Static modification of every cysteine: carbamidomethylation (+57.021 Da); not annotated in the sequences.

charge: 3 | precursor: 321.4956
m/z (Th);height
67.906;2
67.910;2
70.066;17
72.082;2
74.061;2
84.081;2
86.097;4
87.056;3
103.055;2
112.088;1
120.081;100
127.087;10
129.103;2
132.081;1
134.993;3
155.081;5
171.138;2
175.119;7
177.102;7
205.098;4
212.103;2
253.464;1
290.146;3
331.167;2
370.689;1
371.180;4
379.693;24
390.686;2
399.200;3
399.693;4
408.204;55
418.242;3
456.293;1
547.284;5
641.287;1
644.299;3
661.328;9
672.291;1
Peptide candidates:
1) FGPNEKDR, probability 99%
PTMs: none
Elemental formula: C41H63N13O14
Calculated monoisotopic mass: 961.4617 Da
Error: +3.3 ppm
Intensity explained: 91%
Protein: Cle-1 (WBGene00096046, A0A2A6CIR4)
Location: 654-661
Organism: Pristionchus pacificus
Order not fixed by the main ion series: none
Annotated peaks: 70.066 [imm P], 84.081 [imm K-NH3], 87.056 [imm N], 112.088 [imm R-NH3], 120.081 [imm F], 127.087 [internal GP-CO], 155.081 [internal GP], 175.119 [y1], 177.102 [a2], 205.098 [b2], 212.103 [internal PN], 253.464 [y6+++], 290.146 [y2], 331.167 [y5++], 370.689 [y6-H2O++], 371.180 [y6-NH3++], 379.693 [y6++], 399.200 [y7-H2O++], 399.693 [y7-NH3++], 408.204 [y7++], 418.242 [y3], 547.284 [y4], 644.299 [y5-NH3], 661.328 [y5]

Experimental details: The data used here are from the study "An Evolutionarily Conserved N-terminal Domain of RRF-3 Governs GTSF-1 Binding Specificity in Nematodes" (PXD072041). The study's record names Caenorhabditis briggsae and Pristionchus pacificus. Recorded for this sample: material: whole animals (gravid adults); genotype: wild type; treatment: IgG control (rabbit IgG); time: adult; extract: immunoprecipitation. Digestion was done with trypsin. Which instrument and fragmentation? Q Exactive Plus and HCD.